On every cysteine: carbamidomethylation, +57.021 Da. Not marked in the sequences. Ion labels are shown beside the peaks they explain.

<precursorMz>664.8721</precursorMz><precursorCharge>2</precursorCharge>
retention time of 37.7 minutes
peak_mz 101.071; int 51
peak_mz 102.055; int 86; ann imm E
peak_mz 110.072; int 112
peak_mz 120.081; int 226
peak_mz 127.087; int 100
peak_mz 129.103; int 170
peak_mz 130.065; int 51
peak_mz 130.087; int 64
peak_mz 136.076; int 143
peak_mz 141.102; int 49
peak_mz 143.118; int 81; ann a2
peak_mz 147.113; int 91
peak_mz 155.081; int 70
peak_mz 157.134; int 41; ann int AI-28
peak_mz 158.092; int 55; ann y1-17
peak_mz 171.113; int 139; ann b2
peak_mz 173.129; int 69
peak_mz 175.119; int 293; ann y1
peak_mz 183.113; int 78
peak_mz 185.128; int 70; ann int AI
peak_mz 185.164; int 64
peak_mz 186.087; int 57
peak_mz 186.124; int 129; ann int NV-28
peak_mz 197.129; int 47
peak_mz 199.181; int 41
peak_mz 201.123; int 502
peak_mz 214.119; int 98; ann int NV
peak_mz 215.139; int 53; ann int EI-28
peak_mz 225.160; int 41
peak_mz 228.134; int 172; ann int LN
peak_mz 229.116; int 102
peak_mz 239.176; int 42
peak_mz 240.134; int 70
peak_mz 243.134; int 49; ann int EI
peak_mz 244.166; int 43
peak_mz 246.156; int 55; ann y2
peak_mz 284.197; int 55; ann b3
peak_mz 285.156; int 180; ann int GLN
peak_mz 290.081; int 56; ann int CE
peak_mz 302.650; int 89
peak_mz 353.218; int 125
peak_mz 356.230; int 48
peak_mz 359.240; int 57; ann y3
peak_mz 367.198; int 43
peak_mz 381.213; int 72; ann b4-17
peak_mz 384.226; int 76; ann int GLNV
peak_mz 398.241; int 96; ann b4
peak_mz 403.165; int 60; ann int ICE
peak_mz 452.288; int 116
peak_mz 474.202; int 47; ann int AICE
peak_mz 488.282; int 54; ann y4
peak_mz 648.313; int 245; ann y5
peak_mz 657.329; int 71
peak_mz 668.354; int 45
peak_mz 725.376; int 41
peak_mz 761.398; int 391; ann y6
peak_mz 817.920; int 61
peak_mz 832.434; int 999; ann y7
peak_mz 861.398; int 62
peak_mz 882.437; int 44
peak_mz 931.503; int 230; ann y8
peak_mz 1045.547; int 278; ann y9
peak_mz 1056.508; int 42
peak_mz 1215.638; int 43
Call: LGLNVAICEIAR - 99%
Mods: only the fixed ones
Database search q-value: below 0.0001
Protein match: Coronin (EmuJ_001056750, A0A068YDK1)
Location: 320-331
Species: Echinococcus multilocularis
Order not shown by the fragments: L1-G2

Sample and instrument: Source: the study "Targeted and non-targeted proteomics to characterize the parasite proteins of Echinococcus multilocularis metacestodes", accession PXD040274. This sample is of Echinococcus multilocularis origin. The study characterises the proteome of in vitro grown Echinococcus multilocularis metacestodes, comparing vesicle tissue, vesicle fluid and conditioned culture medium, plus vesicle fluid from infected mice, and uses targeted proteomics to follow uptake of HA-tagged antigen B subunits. Sample conditions: material: metacestode vesicle tissue; method: nanoLC C18, Q Exactive, data-dependent label-free. The proteins underwent trypsin digestion. Fragmentation = HCD.